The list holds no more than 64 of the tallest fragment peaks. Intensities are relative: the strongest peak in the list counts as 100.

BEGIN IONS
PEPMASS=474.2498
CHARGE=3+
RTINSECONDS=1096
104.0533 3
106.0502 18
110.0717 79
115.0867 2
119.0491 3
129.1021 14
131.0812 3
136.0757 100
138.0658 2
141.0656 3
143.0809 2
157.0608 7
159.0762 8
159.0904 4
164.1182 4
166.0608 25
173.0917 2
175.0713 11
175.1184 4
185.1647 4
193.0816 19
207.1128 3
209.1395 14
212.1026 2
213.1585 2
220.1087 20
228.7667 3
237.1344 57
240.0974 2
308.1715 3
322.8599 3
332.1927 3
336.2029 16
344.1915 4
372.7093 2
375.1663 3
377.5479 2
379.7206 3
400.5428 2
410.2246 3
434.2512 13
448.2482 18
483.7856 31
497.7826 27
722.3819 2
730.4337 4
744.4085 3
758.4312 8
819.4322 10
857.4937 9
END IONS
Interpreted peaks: 106.0502 y1 +S, 193.0816 y2 +S, 237.1344 b2 +VH, 336.2029 b3 +V, 744.4085 b7, 372.7093 b7²⁺, 857.4937 b8 +L, 497.7826 b9²⁺ +H, 175.0713 y2-H2O, 209.1395 a2, 131.0812 AS-CO internal, 141.0656 AS-H2O internal, 159.0762 AS internal, 185.1647 VL-CO internal, 213.1585 VL internal, 308.1715 HGL internal, 110.0717 Imm-H, 136.0757 Imm-Y
Hits:
1. VHVLTHGLHYASS - 0.99
Theoretical neutral mass: 1419.7259 Da
Precursor mass error: +1.2 ppm
Explained intensity: 64%
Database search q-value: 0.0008
Protein: Branched-chain-amino-acid aminotransferase (ilvE, A0A0H3CB77)
Protein positions: 27-39
Specificity: one end was not made by the enzyme
Residues the ladder does not order: V1-H2, L4-G7, Y10-A11

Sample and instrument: The biological source of the sample is Caulobacter vibrioides. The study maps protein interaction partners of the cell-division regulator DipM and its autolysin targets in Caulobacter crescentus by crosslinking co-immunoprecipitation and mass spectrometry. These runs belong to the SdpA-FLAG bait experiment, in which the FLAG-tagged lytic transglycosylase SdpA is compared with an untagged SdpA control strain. Recorded for this sample: strain: NA1000 derivative; material: cells; extract: anti-FLAG co-immunoprecipitation after formaldehyde crosslinking. Cleavage enzyme: trypsin. Recorded with HCD fragmentation (instrument: Q Exactive Plus).